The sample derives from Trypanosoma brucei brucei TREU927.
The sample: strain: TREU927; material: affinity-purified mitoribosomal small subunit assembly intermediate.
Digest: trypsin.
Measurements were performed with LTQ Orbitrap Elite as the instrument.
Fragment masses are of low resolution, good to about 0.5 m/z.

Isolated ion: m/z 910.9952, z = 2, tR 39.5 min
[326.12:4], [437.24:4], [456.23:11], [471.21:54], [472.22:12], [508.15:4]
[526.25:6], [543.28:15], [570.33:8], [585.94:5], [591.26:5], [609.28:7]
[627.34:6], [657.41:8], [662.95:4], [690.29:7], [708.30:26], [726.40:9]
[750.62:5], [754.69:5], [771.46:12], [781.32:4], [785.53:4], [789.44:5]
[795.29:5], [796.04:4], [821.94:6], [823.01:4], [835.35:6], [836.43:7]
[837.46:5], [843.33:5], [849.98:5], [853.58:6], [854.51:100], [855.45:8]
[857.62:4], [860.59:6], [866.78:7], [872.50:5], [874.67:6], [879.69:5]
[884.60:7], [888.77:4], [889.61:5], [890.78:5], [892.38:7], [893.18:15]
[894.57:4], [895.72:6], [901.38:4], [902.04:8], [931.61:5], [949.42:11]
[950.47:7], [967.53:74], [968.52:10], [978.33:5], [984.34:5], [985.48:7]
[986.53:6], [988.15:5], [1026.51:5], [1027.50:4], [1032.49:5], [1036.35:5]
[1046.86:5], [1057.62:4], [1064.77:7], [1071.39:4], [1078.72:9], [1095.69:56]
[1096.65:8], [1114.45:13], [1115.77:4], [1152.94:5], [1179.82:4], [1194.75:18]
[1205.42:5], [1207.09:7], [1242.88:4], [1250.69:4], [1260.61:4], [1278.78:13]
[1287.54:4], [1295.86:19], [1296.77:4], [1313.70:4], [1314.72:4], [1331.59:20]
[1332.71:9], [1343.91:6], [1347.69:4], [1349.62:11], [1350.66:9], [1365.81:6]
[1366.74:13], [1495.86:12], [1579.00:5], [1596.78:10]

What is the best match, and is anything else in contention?
  SHTEATVQLPTLSPLAR (firm, 99%)

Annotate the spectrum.
456.23: y4, 543.28: y5, 854.51: y8, 1095.69: y10, 1194.75: y11, 1295.86: y12, 1366.74: y13, 1495.86: y14, 1596.78: y15, 326.12: b3, 627.34: b6, 726.40: b7, 1278.78: b12, 1365.81: b13, 1078.72: y10-NH3, 1579.00: y15-H2O, 437.24: b4-H2O, 508.15: b5-H2O, 609.28: b6-H2O, 708.30: b7-H2O, 949.42: b9-H2O, 1260.61: b12-H2O, 1347.69: b13-H2O, 967.53: y9 or b9, 855.45: y8 M+1, 1096.65: y10 M+1, 1296.77: y12 M+1

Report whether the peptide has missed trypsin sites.
None present.

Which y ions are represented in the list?
y4, y5, y8, y10, y11, y12, y13, y14 and y15.

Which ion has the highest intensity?
m/z 854.51 is y8: the last 8 residues (PTLSPLAR), charge 1+.

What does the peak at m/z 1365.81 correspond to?
m/z 1365.81 is labelled b13, which refers to the first 13 residues (SHTEATVQLPTLS), charge 1+.